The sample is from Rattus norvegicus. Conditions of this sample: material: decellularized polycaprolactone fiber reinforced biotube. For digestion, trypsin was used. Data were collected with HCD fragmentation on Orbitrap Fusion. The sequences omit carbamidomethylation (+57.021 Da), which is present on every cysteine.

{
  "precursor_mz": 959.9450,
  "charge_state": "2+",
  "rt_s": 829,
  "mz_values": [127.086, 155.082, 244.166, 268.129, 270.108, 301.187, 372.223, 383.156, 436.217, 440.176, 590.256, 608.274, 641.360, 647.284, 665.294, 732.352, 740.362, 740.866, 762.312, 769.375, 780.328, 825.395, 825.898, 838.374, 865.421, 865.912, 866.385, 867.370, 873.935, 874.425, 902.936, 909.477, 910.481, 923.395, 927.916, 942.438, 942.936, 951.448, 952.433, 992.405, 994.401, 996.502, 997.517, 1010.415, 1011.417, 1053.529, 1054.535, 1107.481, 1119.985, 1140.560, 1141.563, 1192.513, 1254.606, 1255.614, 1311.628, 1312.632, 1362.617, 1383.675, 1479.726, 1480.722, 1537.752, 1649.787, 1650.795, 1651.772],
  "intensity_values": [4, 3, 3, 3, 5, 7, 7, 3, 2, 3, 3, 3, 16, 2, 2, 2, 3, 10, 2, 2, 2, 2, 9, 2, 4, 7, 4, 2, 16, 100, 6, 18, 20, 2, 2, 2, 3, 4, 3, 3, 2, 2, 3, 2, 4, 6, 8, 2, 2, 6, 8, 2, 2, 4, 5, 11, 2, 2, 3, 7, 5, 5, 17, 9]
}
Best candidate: DGPP(+15.99)GPAGNSGSPGNP(+15.99)GVAGPK (likely)
Measured neutral mass: 1917.875 Da
Explained peaks: 910.481: y10 13C, 909.477: y10, 641.360: y7, 1141.563: y13 13C, 301.187: y3, 372.223: y4, 1140.560: y13, 1053.529: y12, 1311.628: y15, 270.108: b3, 1649.787: y19, 440.176: b5, 740.362: y17(2+), 244.166: y2, 590.256: b7-18, 383.156: b4, 268.129: GPP(+15.99) internal, 1479.726: y17, 992.405: b12-18, 665.294: b8, 1010.415: b12, 996.502: y11, 825.395: y19(2+), 1254.606: y14, 436.217: PP(+15.99)GPA internal